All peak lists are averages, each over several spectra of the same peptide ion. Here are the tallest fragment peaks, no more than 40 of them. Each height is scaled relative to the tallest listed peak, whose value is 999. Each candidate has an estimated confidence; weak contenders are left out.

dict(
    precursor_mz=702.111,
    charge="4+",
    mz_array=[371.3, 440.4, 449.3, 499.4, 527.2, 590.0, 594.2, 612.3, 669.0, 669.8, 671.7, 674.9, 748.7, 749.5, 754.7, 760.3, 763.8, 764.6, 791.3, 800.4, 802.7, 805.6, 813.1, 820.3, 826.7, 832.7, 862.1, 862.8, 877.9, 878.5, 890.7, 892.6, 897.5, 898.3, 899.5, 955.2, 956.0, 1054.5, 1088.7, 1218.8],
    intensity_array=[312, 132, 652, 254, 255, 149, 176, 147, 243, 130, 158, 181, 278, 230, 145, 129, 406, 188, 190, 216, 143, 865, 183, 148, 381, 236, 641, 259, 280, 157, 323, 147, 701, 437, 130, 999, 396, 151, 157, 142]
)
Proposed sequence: YFAETTALRPDC(cam)AIIGEPTSLQPVR (0.99)
Modifications: carbamidomethylation on C12
Formula: C124H197N33O39S
Monoisotopic mass: 2804.4167 Da
Matched intensity: 56%
Taxon: Escherichia coli
Residues whose order the peaks leave open: Y1-F2, A3-A7, L8-R9, P10-A13, E17-P18, S20-L21, P23-R25
Labelled peaks:
955.2,y17++ or b17++
805.6,b14++
897.5,y8 or b8
449.3,y8++ or b8++
862.1,b15++
890.7,b16++
371.3,y3
748.7,b13++
527.2,b9++
499.4,y4
832.7,y23+++
800.4,y7
674.9,y18+++
1088.7,b20-H2O++ or y20-H2O++
1054.5,b19++
612.3,b5 or y5

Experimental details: Sample from Escherichia coli. Fragmented by CID. The fragment scans are low resolution (about ±0.5 m/z).